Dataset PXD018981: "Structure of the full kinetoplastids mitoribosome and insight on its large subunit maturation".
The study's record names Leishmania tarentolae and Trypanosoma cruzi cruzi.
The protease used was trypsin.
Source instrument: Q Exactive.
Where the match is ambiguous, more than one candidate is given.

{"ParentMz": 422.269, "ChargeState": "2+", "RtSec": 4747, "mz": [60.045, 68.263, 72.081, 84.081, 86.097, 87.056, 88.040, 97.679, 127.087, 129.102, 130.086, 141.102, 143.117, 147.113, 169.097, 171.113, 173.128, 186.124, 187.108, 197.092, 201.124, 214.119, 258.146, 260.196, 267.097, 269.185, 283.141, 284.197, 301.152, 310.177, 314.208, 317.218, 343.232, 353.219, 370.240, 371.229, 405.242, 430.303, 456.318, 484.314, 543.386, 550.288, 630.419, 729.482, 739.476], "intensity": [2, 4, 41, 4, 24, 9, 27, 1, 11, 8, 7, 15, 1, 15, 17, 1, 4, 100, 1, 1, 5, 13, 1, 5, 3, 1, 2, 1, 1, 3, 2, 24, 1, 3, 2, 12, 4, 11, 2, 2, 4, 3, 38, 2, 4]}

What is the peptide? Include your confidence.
{"NVSLIGIK": "99%"}

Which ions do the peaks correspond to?
a2 (186.12) | imm V (72.08) | y6 (630.42) | imm L/I (86.10) | y3 (317.22) | int. VS-H2O (169.10) | y1 (147.11) | b2 (214.12) | int. SLIG (371.23) | y4 (430.30) | a1 (87.06) | y1-H2O (129.10) | y1-NH3 (130.09) | int. SL (201.12) | y2 (260.20) | imm K-NH3 (84.08) | y5 (543.39) | int. SL-CO (173.13) | imm S (60.05) | int. SLI (314.21) | b3-H2O (283.14) | y7 (729.48) | b2-NH3 (197.09) | b3 (301.15) | int. IG-CO (143.12) | int. LIG (284.20) | int. IG (171.11) | int. VS (187.11)

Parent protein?
Dihydrolipoamide acetyltransferase component of pyruvate dehydrogenase complex (LtaPh_3627200, A0A640KUM4, Leishmania tarentolae), residues 162 to 169.